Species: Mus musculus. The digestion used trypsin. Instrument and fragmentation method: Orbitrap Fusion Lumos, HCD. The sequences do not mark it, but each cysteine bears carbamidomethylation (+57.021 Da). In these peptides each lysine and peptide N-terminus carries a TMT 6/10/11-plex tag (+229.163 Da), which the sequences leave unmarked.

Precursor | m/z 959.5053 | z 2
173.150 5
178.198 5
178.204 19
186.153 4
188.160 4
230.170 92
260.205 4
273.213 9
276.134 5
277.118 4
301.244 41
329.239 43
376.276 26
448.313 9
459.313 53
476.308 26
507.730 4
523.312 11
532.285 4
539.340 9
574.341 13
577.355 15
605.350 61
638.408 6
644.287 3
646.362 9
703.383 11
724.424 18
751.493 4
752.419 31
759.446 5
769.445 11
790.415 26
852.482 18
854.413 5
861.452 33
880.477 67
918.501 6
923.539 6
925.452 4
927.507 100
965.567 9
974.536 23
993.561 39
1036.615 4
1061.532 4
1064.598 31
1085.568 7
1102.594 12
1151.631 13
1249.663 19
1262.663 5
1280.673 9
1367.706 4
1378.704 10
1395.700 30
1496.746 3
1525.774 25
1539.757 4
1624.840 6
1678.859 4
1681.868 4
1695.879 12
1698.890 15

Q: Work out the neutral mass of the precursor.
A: That works out to 1916.996 Da: (m/z − 1.00728) × 2.

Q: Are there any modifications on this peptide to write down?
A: Yes, it has oxidation on M11.

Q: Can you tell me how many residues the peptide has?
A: The peptide has 12 residues.

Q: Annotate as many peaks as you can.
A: [(376.276, "y1"), (523.312, "y2"), (854.413, "y5"), (925.452, "y6"), (329.239, "b1"), (476.308, "b2"), (605.350, "b3"), (752.419, "b4"), (880.477, "b5"), (993.561, "b6"), (1064.598, "b7"), (1151.631, "b8"), (1280.673, "b9"), (1395.700, "b10"), (459.313, "y2-CH4SO"), (574.341, "y3-CH4SO"), (703.383, "y4-CH4SO"), (790.415, "y5-CH4SO"), (861.452, "y6-CH4SO"), (974.536, "y7-CH4SO"), (1102.594, "y8-CH4SO"), (1249.663, "y9-CH4SO"), (1378.704, "y10-CH4SO"), (1525.774, "y11-CH4SO"), (1262.663, "b9-H2O"), (301.244, "a1"), (448.313, "a2"), (577.355, "a3"), (724.424, "a4"), (852.482, "a5"), (965.567, "a6"), (1367.706, "a10"), (927.507, "prec-CH4SO^2"), (276.134, "int FQ"), (277.118, "int FE"), (230.170, "cleaved tag")]

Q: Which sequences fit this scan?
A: VFEFQLASEDM[+15.9949]K (very high)

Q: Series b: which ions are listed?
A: b1, b2, b3, b4, b5, b6, b7, b8, b9 and b10.